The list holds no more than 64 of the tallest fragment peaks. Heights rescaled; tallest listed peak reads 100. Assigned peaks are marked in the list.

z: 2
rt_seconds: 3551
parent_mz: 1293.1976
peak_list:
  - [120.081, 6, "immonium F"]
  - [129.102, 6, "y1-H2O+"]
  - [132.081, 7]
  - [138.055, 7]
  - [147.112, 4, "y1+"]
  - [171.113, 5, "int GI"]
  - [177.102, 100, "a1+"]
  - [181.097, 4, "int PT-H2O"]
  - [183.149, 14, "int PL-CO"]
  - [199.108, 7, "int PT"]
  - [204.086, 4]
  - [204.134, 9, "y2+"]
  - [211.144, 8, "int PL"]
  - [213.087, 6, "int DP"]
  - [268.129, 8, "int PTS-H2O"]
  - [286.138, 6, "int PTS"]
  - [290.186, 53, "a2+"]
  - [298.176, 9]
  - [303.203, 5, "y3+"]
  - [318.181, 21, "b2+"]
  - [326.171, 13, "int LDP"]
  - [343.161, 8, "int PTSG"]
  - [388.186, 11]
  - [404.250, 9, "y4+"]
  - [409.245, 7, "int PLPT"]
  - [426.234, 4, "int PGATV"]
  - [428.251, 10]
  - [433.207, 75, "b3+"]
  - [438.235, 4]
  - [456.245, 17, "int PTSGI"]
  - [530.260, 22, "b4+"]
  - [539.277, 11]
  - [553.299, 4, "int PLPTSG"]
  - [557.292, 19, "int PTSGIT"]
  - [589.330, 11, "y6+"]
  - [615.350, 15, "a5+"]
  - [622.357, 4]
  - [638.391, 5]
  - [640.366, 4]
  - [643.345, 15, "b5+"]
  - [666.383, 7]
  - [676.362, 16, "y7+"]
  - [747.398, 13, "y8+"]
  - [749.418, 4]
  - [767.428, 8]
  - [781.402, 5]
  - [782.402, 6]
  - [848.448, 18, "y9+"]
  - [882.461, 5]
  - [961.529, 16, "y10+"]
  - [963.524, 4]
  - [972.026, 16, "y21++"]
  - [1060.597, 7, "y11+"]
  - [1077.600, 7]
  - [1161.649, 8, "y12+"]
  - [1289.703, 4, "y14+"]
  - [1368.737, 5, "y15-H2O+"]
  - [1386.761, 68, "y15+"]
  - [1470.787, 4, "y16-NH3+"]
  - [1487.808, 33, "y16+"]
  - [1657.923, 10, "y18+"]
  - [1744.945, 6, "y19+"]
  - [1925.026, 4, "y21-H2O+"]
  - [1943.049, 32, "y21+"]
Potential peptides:
1) (cam)-FLDPLPTSGITPGATVLTASGQTVGK (0.75)

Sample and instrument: Material from Homo sapiens was analysed. Recorded for this sample: strain: HEK293T; material: cells; genotype: Flag empty vector; treatment: pull-down control (Flag empty vector); extract: anti-Flag immunoprecipitate. Protein digestion was performed with trypsin. MS/MS on Q Exactive, fragmentation by HCD.